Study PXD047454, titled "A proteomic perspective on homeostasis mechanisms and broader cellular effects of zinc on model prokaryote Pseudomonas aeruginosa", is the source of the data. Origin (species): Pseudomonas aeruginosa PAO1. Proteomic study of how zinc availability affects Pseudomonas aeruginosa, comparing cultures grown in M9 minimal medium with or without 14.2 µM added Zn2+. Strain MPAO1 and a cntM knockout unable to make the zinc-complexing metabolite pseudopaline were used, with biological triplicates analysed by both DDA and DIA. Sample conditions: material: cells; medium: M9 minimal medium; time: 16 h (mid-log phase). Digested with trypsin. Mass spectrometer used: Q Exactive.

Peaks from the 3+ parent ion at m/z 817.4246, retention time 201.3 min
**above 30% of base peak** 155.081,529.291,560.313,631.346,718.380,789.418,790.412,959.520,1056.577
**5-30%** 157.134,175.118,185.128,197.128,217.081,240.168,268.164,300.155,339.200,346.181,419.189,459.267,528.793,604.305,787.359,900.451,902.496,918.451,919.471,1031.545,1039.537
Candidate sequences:
1) LADFGVDSLITDFPGLASATLGNR | 0.99
Elemental formula: C109H172N28O36 | Calculated monoisotopic mass: 2449.2489 Da | Backbone bonds with an ion: 14 of 23 | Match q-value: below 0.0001 | Species: Pseudomonas aeruginosa | Precursor neutral mass: 2449.252 Da
Peak assignments: 155.081 is internal-PG, 157.134 is a2, 175.118 is y1, 185.128 is b2, 217.081 is internal-TD, 268.164 is internal-PGL, 300.155 is b3, 339.200 is internal-PGLA, 346.181 is y3, 419.189 is internal-DFGV, 459.267 is y4, 528.793 is y11²⁺, 529.291 is y11²⁺+i, 560.313 is y5, 631.346 is y6, 718.380 is y7, 787.359 is b8-H2O, 789.418 is y8, 900.451 is b9-H2O, 902.496 is y9, 918.451 is b9, 959.520 is y10, 1031.545 is b10, 1039.537 is y11-NH3, 1056.577 is y11